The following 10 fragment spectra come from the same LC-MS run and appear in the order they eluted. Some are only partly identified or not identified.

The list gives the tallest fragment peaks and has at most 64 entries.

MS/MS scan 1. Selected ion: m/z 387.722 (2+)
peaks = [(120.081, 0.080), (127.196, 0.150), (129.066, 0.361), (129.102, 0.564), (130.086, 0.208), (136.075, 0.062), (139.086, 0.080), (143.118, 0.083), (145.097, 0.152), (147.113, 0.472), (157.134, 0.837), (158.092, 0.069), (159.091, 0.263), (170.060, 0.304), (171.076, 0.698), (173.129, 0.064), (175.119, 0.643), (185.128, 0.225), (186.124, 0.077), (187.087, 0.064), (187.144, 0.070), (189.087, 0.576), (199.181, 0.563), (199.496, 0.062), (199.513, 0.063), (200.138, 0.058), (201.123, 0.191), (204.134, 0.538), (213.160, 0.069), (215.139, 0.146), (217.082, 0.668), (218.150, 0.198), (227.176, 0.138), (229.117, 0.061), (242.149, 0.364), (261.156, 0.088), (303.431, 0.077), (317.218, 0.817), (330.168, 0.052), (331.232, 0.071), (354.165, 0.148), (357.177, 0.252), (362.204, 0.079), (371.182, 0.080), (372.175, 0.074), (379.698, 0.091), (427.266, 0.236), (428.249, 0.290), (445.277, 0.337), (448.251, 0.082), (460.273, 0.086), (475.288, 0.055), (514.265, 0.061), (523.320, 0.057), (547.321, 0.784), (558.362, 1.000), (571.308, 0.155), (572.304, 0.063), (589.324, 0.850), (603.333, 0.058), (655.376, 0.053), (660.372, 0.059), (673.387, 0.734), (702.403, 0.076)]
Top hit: ALEELAK as its M+1 isotope
Conf.: 90%
Identified fragments:
147.113  y1 +K
218.150  y2 +A
331.232  y3 +L
460.273  y4 +E
589.324  y5 +E
702.403  y6 +L
185.128  b2 +AL
129.102  y1-18
130.086  y1-17
200.138  y2-18
201.123  y2-17
571.308  y5-18
157.134  a2
354.165  int(LEE-18)
372.175  int(LEE)

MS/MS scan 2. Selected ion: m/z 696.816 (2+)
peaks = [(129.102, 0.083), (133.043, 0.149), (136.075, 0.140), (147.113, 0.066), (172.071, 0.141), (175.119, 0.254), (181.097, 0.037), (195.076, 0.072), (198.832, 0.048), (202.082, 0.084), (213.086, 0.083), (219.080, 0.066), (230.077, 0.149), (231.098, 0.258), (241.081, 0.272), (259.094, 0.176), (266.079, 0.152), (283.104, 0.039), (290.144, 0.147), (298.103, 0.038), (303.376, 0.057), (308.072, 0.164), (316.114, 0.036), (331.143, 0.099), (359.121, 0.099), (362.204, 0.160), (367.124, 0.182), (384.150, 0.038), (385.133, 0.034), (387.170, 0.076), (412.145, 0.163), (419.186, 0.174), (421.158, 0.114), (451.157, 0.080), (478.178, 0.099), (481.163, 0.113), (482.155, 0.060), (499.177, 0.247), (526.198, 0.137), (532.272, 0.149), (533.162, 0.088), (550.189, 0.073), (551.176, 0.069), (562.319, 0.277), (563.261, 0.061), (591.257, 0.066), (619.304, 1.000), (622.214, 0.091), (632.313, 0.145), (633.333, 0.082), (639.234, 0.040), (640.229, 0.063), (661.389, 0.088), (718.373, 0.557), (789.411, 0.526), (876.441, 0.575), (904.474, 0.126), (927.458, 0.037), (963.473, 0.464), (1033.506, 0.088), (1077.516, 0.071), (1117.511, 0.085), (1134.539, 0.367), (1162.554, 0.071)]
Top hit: NDEEDQVSINTK as its M+1 isotope
Conf.: 90%
Identified fragments:
147.113  y1 +K
362.204  y3 +NT
562.319  y5 +SI
661.389  y6 +V
904.474  y8 +DQ
1033.506  y9 +E
1162.554  y10 +E
230.077  b2 +ND
359.121  b3 +E
129.102  y1-18
202.082  a2

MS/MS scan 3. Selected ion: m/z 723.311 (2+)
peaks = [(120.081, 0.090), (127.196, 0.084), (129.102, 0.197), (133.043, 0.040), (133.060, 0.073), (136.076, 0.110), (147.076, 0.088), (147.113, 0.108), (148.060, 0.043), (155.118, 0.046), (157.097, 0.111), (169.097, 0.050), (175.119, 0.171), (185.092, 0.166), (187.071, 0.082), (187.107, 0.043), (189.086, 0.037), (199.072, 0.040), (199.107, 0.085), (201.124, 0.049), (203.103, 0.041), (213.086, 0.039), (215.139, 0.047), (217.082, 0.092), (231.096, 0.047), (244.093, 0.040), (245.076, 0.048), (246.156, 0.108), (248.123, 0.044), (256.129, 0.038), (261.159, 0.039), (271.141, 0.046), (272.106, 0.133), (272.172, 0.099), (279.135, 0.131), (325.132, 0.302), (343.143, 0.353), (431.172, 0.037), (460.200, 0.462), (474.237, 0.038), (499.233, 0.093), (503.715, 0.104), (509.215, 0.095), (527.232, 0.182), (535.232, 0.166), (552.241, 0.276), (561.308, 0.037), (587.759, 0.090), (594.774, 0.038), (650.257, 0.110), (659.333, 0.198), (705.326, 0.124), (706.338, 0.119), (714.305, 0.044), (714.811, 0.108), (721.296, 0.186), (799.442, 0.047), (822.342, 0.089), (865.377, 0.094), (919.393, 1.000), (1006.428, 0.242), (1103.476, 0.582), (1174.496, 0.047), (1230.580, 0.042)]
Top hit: C[Pyro-carbamidomethyl]KAPSPTADC[Carbamidomethyl]EAR
Conf.: 75%
Runners-up: something else (25%)
Identified fragments:
175.119  y1 +R
246.156  y2 +A
535.232  y4 +C[Carbamidomethyl]E
650.257  y5 +D
721.296  y6 +A
822.342  y7 +T
919.393  y8 +P
460.200  y8^2
1006.428  y9 +S
503.715  y9^2
1103.476  y10 +P
552.241  y10^2
587.759  y11^2 +A
272.106  b2 +C[Pyro-carbamidomethyl]K
343.143  b3 +A
527.232  b5 +PS
325.132  b3-18
509.215  b5-18
499.233  a5
714.305  prec-18^2
157.097  int(PS-28)
169.097  int(AP)
185.092  int(PS)
187.071  int(AD)
199.107  int(PT)
256.129  int(APS)
133.043  C(cam) immonium

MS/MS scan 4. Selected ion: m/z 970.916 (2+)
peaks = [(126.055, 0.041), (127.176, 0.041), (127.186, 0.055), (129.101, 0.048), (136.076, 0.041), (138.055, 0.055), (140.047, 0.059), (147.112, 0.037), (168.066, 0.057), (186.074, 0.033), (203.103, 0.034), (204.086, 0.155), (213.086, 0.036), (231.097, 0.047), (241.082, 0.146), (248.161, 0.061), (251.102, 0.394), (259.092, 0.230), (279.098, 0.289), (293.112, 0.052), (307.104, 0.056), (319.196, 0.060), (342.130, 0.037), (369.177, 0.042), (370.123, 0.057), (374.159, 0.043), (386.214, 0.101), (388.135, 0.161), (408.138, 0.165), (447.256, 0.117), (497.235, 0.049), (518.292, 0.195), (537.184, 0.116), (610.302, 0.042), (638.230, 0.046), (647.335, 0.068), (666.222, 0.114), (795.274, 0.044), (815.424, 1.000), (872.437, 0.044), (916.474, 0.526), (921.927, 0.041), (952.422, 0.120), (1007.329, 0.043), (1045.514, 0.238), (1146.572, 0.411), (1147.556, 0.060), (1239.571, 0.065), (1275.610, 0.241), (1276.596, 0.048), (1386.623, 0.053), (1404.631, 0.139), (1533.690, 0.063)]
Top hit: DYEEEETETPAEAQATK
Conf.: 99%
Identified fragments:
147.112  y1 +K
248.161  y2 +T
319.196  y3 +A
447.256  y4 +Q
518.292  y5 +A
647.335  y6 +E
815.424  y8 +PA
916.474  y9 +T
1045.514  y10 +E
1146.572  y11 +T
1275.610  y12 +E
1404.631  y13 +E
1533.690  y14 +E
279.098  b2 +DY
408.138  b3 +E
537.184  b4 +E
666.222  b5 +E
795.274  b6 +E
129.101  y1-18
1386.623  y13-18
251.102  a2
638.230  a5
203.103  int(ET-28)
213.086  int(ET-18)
231.097  int(ET)
241.082  int(EE-18)
259.092  int(EE)
293.112  int(YE)
369.177  int(PAEA)
370.123  int(EEE-18)
388.135  int(EEE)
497.235  int(PAEAQ)
136.076  Y immonium

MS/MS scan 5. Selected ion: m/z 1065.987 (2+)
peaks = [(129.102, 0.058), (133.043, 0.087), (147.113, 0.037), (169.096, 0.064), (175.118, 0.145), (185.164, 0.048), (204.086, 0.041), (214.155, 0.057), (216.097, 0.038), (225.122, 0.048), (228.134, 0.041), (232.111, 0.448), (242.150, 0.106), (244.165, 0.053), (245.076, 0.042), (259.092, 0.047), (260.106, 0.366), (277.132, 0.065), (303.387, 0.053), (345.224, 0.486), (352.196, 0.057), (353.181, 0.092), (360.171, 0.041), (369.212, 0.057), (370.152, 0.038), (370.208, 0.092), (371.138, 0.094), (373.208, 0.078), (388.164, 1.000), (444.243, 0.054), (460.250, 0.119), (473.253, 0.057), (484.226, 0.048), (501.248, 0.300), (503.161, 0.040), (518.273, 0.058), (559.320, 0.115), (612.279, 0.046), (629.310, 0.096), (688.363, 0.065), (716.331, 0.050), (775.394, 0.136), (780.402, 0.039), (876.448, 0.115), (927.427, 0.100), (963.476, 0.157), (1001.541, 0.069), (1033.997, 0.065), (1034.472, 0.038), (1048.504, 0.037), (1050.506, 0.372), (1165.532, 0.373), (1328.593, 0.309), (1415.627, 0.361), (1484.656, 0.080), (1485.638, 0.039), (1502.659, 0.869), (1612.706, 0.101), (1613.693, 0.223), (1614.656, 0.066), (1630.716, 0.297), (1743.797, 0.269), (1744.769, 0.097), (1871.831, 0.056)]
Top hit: C[Carbamidomethyl]VQLQSSYDSSVSEVDGLR as its M+2 isotope
Conf.: 80%
Runners-up: C[Carbamidomethyl]VQLQ[Deamidated]SSYDSSVSEVDGLR as its M+1 isotope (10%)
Identified fragments under the best match:
175.118  y1 +R
345.224  y3 +GL
460.250  y4 +D
559.320  y5 +V
688.363  y6 +E
775.394  y7 +S
260.106  b2 +C[Carbamidomethyl]V
388.164  b3 +Q
501.248  b4 +L
629.310  b5 +Q
716.331  b6 +S
370.152  b3-18
371.138  b3-17
484.226  b4-17
612.279  b5-17
133.043  a1
232.111  a2
360.171  a3
473.253  a4
214.155  int(QL-28)
216.097  int(QS)
228.134  int(VQ)
242.150  int(QL)
370.208  int(QLQ)

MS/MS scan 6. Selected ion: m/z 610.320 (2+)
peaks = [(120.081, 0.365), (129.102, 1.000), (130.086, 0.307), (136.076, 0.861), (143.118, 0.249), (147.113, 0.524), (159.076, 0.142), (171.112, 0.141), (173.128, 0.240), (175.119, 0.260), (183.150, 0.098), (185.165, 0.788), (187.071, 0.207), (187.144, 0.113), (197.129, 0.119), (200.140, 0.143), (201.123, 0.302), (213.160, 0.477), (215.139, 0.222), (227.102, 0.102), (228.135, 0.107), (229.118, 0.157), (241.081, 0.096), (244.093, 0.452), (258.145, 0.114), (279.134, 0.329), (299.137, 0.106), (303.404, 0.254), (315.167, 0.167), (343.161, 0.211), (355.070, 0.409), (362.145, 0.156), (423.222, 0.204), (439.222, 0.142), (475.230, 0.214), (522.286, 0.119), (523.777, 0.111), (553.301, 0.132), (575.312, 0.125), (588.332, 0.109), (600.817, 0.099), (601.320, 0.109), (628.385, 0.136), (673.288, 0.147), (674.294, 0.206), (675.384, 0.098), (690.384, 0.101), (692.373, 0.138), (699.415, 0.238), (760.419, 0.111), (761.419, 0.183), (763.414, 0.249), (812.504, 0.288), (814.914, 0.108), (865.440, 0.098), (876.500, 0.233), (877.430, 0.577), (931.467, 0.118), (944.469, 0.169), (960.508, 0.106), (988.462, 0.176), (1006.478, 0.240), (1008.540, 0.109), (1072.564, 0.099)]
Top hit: IVEPEEVFEK as its M+1 isotope
Conf.: 99%
Identified fragments:
147.113  y1 +K
423.222  y3 +FE
522.286  y4 +V
877.430  y7 +PEE
439.222  y7^2
1006.478  y8 +E
213.160  b2 +IV
129.102  y1-18
130.086  y1-17
258.145  y2-18
988.462  y8-18
185.165  a2
600.817  prec-18^2
120.081  F immonium
601.320  prec-18^2 iso1

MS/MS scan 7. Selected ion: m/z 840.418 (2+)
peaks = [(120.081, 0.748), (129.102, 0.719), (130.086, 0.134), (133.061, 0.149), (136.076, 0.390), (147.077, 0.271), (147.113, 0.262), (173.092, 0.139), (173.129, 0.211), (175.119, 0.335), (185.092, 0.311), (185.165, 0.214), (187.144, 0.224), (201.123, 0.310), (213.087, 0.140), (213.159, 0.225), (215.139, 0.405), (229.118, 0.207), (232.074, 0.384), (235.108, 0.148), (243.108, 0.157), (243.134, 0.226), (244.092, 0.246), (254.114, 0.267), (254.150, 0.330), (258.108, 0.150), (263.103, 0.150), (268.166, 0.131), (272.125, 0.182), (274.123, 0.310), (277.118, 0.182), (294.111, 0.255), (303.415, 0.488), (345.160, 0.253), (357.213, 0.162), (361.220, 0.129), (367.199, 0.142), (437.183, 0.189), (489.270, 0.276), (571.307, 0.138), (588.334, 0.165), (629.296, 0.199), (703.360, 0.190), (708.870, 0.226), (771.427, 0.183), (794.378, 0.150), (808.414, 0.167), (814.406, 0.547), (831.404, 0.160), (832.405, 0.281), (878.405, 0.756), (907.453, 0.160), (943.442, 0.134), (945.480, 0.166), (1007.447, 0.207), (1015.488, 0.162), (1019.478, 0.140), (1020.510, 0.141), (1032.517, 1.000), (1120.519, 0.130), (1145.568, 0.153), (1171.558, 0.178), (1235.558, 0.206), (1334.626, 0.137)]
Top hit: FDPSSISLEDVKVEN as its M+1 isotope
Conf.: 99%
Identified fragments:
133.061  y1 +N
489.270  y4 +KVE
588.334  y5 +V
703.360  y6 +D
832.405  y7 +E
945.480  y8 +L
1032.517  y9 +S
708.870  y13^2
263.103  b2 +FD
244.092  y2-18
571.307  y5-17
814.406  y7-18
1015.488  y9-17
629.296  b6-18
235.108  a2
831.404  prec-17^2
254.114  int(PSS-18)
272.125  int(PSS)
357.213  int(KVE)
120.081  F immonium

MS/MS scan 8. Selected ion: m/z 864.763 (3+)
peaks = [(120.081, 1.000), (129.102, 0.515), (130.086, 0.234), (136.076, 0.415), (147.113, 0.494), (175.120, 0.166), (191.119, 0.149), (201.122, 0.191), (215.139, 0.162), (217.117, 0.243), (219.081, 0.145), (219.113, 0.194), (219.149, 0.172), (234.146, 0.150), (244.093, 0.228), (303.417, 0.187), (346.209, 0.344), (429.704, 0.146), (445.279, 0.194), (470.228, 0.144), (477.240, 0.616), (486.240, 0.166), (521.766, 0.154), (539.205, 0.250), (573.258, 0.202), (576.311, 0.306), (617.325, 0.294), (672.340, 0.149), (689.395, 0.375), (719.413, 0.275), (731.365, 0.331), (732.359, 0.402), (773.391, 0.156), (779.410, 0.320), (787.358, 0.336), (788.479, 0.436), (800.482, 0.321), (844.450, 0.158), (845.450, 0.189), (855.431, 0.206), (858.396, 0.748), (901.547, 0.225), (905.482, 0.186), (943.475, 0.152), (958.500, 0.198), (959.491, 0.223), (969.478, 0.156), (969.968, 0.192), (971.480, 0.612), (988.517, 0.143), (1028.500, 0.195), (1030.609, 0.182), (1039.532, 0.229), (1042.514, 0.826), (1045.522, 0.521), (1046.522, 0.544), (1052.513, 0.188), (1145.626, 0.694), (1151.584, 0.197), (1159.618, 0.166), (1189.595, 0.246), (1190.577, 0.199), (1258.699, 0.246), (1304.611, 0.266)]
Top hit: SRDVDVDALAFDQLSNLNGDVAQK as its M+2 isotope
Conf.: 70%
Runners-up: SRDVDVDALAFDQLSNLN[Deamidated]GDVAQK as its M+1 isotope (10%); SRDVDVDALAFDQLSN[Deamidated]LNGDVAQK as its M+1 isotope (10%); SRDVDVDALAFDQ[Deamidated]LSNLNGDVAQK as its M+1 isotope (5%)
Identified fragments under the best match:
147.113  y1 +K
346.209  y3 +AQ
445.279  y4 +V
617.325  y6 +GD
731.365  y7 +N
844.450  y8 +L
958.500  y9 +N
1045.522  y10 +S
573.258  b5
672.340  b6 +V
787.358  b7 +D
858.396  b8 +A
429.704  b8^2
971.480  b9 +L
486.240  b9^2
1042.514  b10 +A
521.766  b10^2
1189.595  b11 +F
1304.611  b12 +D
773.391  b14^2 +QL
129.102  y1-18
130.086  y1-17
1028.500  y10-17
477.240  b9-18^2
191.119  int(AF-28)
201.122  int(LS)
219.113  int(AF)
244.093  int(DQ)
120.081  F immonium
845.450  y8 iso1
1046.522  y10 iso1

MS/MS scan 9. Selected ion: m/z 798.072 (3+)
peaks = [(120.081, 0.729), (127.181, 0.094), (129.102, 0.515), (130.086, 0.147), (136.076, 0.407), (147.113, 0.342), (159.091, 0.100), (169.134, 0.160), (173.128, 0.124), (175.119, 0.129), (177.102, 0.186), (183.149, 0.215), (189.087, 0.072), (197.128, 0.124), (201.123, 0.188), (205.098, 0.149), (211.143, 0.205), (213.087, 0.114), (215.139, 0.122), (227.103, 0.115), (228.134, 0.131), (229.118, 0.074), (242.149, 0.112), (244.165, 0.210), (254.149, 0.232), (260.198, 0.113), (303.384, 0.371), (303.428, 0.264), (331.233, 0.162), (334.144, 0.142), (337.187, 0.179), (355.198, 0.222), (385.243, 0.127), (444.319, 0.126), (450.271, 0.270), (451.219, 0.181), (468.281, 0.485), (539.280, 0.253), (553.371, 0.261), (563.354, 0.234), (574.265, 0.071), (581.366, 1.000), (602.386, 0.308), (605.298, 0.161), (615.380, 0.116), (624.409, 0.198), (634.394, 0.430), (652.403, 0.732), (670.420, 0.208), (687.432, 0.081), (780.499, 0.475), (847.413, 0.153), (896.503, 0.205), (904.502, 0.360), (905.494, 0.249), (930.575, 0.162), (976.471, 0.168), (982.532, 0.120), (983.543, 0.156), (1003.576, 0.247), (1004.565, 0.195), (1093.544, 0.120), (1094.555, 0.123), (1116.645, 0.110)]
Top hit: KN[Deamidated]TGPVTVVVGDTFEEIVM[Oxidation]DPK
Conf.: 25%
Runners-up: KNTGPVTVVVGDTFEEIVM[Oxidation]DPK as its M+1 isotope (15%); something else (60%)
Identified fragments under the best match:
147.113  y1 +K
244.165  y2 +P
605.298  y5 +VM[Oxidation]D
847.413  y7 +EI
976.471  y8 +E
129.102  y1-18
130.086  y1-17
227.103  b2-17
120.081  F immonium

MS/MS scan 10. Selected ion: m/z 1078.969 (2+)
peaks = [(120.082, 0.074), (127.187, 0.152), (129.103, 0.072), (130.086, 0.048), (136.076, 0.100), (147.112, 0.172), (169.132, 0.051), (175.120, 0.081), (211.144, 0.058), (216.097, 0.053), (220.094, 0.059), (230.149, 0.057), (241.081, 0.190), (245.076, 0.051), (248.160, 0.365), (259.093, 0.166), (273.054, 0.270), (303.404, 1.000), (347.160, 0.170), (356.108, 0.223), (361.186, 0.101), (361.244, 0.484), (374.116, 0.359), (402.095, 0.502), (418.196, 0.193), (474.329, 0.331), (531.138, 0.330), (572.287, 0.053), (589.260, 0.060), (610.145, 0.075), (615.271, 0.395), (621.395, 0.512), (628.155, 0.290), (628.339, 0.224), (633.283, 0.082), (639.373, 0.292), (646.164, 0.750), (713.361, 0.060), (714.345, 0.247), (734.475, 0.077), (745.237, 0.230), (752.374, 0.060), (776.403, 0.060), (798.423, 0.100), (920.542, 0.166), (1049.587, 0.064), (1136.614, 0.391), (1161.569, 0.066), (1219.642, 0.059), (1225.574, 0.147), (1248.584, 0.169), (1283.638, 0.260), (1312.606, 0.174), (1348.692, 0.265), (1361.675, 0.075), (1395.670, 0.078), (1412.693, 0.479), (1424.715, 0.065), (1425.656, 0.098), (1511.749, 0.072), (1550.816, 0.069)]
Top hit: C[Pyro-carbamidomethyl]EEEDVEM[Oxidation]SEDAIFLLTK
Conf.: 75%
Runners-up: something else (25%)
Identified fragments:
147.112  y1 +K
248.160  y2 +T
361.244  y3 +L
474.329  y4 +L
621.395  y5 +F
734.475  y6 +I
920.542  y8 +DA
1049.587  y9 +E
1136.614  y10 +S
1283.638  y11 +M[Oxidation]
1412.693  y12 +E
1511.749  y13 +V
273.054  b2 +C[Pyro-carbamidomethyl]E
402.095  b3 +E
531.138  b4 +E
646.164  b5 +D
745.237  b6 +V
129.103  y1-18
130.086  y1-17
230.149  y2-18
1348.692  y12-64
1395.670  y12-17
628.155  b5-18
241.081  int(EE-18)
245.076  int(ED)
259.093  int(EE)
356.108  int(EED-18)
374.116  int(EED)
120.082  F immonium

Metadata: The peptides come from proteins digested with trypsin. The data were collected using HCD fragmentation.